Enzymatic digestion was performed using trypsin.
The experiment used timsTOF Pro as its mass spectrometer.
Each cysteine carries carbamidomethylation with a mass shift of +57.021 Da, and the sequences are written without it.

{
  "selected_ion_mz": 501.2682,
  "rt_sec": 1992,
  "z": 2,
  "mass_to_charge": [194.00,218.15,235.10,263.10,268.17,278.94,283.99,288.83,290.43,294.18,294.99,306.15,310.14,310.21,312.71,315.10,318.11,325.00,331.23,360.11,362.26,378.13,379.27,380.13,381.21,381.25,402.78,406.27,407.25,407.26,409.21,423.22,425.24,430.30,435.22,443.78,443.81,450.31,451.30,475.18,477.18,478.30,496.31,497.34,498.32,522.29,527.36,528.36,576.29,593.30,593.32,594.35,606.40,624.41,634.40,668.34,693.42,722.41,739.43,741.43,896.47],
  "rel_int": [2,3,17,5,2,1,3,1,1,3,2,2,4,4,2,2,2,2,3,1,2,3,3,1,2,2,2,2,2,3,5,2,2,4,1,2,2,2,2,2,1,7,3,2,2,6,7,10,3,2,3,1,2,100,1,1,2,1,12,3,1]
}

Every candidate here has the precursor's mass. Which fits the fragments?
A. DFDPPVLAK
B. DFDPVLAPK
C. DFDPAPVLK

Answer: A, DFDPPVLAK. For the b and y ions, the match counts are 10 for A, 7 for B and 7 for C.

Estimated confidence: firm, 99%
Labelled peaks:
m/z 624.41: y6
m/z 235.10: a2
m/z 739.43: y7
m/z 478.30: int PPVLA
m/z 527.36: y5
m/z 263.10: b2
m/z 409.21: int DPPV
m/z 310.21: int PVL
m/z 310.14: int DPP
m/z 430.30: y4
m/z 218.15: y2
m/z 331.23: y3
m/z 294.18: int PPV
m/z 378.13: b3
m/z 407.26: int PPVL
m/z 312.71: y6^2
m/z 381.25: int PVLA
m/z 475.18: b4
m/z 360.11: b3-H2O
m/z 722.41: y7-NH3